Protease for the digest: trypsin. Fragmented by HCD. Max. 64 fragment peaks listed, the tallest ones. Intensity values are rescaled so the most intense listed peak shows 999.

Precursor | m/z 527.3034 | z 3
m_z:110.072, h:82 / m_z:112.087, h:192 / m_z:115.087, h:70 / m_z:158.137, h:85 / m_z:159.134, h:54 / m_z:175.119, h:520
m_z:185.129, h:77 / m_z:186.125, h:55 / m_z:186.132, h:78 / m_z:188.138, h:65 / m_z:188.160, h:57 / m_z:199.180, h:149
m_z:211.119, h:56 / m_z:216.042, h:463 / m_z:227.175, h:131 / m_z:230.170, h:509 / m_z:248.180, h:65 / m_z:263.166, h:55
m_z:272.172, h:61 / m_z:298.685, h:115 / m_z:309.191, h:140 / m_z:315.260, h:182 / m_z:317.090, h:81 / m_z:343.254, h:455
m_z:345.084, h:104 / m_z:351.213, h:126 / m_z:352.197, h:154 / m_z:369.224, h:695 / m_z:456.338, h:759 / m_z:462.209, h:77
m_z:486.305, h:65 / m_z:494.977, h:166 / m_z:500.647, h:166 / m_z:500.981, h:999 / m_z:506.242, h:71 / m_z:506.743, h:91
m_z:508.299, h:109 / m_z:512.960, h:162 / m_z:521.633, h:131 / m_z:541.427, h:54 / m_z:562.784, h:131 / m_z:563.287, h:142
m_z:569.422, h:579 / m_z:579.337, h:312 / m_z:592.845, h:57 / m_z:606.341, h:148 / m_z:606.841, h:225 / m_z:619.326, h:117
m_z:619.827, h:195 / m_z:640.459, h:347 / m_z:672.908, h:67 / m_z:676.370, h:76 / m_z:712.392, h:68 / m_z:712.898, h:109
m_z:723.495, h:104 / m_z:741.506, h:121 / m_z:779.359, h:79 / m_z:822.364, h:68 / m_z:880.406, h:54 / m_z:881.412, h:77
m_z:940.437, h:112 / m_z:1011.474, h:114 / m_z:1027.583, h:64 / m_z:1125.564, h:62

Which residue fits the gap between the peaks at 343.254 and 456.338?
Gap: 113.084 | Match: leucine or isoleucine (L/I) | Residue mass: 113.084

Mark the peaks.
immonium R-NH3	112.087
y1	175.119
int LA	185.129
int LL-CO	199.180
immonium Y(ph)	216.042
int LL	227.175
tag ion	230.170
y4^2	263.166
y2	272.172
y5^2	298.685
a1	315.260
int TY[+79.9663]-CO	317.090
b1	343.254
int TY[+79.9663]	345.084
y3-H2O	351.213
y3-NH3	352.197
y3	369.224
b2	456.338
y7-NH3^2	462.209
y8^2	506.242
y4-NH3	508.299
a3	541.427
y9^2	562.784
y9^2 13C	563.287
b3	569.422
y5-NH3	579.337
b8^2	606.341
y10^2	619.326
b4	640.459
b5-H2O	723.495
b5	741.506
y6-NH3	822.364
y7	940.437
y8	1011.474

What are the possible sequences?
[+229.1629]-LLLATY[+79.9663]ARPPR
ID confidence: very strong, 99%
Next best: n/a

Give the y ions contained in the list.
y1, y2, y3, y4, y5, y7, y8, y9 and y10.

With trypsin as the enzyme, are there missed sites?
No site was missed.

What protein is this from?
Epithelial discoidin domain-containing receptor 1 (DDR1, Q08345), residues 515 to 525.